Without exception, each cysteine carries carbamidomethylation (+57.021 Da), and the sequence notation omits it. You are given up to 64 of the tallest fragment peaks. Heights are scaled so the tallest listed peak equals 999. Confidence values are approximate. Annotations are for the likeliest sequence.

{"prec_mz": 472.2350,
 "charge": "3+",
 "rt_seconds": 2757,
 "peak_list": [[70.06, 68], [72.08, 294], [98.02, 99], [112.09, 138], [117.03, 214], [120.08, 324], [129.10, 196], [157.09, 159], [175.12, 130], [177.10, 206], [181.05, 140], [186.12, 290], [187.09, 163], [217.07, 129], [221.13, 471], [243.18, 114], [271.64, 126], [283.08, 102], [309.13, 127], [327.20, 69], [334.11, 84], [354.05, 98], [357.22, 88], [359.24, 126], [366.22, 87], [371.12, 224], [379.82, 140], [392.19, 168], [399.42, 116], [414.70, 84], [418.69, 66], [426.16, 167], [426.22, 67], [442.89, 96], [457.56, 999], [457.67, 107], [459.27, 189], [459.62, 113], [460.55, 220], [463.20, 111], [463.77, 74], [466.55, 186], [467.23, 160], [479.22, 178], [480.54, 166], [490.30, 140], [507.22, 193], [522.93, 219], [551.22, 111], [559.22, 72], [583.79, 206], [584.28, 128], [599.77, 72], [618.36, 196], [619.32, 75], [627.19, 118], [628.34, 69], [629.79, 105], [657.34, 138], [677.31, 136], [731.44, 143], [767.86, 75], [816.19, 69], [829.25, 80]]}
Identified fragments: 459.27 -> y4; 583.79 -> y10²⁺; 657.34 -> y11²⁺; 507.22 -> b9²⁺; 221.13 -> a2; 466.55 -> parent-NH3³⁺; 70.06 -> Imm-P; 72.08 -> Imm-V; 112.09 -> Imm-R-NH3; 120.08 -> Imm-F
Ranked matches:
  TFVMVKPDGVQR + a potassium ion in place of a proton (+37.956 Da) (site open)	unlikely, 30%
  none of these	likely, 70%
Neutral mass: 1413.683 Da

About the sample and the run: Sampled organism(s): Haloferax mediterranei ATCC 33500. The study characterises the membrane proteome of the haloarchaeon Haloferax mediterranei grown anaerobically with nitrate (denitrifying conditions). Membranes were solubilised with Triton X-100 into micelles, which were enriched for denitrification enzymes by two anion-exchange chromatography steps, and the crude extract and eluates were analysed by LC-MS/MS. Recorded for this sample: strain: R-4 (ATCC 33500); material: membrane fraction (detergent micelles); genotype: wild type; treatment: anaerobic with 50 mM nitrate (denitrifying); time: 6 days anaerobic incubation; medium: 20% salt water with 0.5% yeast extract; extract: Triton X-100 solubilised membrane proteins; method: reversed-phase peptide LC, positive ESI QTOF, Auto MS/MS. The proteins were cleaved with trypsin. Fragmentation by CID.